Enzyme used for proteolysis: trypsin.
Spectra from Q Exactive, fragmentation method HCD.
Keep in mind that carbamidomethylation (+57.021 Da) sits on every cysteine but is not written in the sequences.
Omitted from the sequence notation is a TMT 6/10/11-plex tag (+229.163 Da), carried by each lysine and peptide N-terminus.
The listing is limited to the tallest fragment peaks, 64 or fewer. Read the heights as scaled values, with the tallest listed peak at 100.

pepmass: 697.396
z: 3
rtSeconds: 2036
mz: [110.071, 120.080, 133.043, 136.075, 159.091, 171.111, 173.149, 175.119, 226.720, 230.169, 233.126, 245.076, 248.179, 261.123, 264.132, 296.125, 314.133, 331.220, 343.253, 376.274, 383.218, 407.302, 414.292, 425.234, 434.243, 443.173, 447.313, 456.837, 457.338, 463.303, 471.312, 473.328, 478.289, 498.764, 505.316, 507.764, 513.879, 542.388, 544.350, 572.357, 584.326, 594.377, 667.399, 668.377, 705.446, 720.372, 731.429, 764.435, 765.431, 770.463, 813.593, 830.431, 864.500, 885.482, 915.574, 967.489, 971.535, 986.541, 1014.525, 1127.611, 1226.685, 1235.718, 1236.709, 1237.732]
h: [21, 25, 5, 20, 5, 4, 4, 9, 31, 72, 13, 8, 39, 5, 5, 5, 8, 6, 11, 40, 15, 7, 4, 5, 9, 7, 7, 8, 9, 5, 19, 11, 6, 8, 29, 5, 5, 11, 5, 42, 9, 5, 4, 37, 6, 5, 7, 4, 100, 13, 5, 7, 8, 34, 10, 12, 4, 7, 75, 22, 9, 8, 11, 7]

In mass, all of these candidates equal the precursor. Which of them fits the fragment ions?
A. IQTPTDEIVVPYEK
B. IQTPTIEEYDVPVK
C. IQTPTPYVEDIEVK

A fits best. Matched b and y ions stand at 14 for A, 5 for B and 5 for C.

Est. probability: 0.99
Peak assignments:
  136.075 imm. Y
  230.169 cleaved tag
  233.126 internal PY-28
  245.076 internal DE
  261.123 internal PY
  296.125 internal PTD-18
  314.133 internal PTD
  343.253 b1
  376.274 y1
  383.218 y4^2+
  443.173 internal PTDE
  471.312 b2
  505.316 y2
  572.357 b3
  668.377 y3
  765.431 y4
  770.463 b5
  864.500 y5
  885.482 b6
  986.541 a7
  1014.525 b7
  1127.611 b8
  1226.685 b9